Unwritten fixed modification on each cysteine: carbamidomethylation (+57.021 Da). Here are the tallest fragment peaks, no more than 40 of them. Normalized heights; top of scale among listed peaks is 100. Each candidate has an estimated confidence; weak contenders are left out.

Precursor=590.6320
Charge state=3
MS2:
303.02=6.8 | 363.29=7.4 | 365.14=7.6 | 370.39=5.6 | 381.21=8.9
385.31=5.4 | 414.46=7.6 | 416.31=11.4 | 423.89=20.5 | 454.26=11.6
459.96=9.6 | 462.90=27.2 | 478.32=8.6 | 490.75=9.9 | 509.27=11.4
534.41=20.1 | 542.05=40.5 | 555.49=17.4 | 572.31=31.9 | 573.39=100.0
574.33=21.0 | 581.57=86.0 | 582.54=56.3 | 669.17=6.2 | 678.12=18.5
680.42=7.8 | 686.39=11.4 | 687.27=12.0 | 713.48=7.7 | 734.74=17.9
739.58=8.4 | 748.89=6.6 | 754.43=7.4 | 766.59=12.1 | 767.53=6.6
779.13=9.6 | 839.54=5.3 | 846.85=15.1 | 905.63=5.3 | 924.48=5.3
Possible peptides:
- GRPAGGNGSGLCGGGVLGAR, probability 0.90
Modified residues: only the fixed ones
Theoretical neutral mass: 1768.8751 Da
Explained intensity: 26%
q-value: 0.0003
Organism: Homo sapiens
Neutral mass: 1768.874 Da
Residues the ladder does not order: G1-R2, P3-S9, G10-L11, G15-V16, G18-R20
Annotated peaks: y3 at 303.02; b4-NH3 at 365.14; y4 at 416.31; y9++ at 423.89; b11++ at 462.90; b6-H2O at 478.32; y6 at 572.31; b16++ at 678.12; y8 at 686.39; b17++ at 734.74; b9 at 754.43; y18++ at 779.13; b11 at 924.48

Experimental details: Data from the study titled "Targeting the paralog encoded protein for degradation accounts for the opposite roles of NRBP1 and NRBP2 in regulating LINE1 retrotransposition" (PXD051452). Organism of origin: Homo sapiens. The sample was digested using trypsin. Fragment tolerance: 0.5 m/z.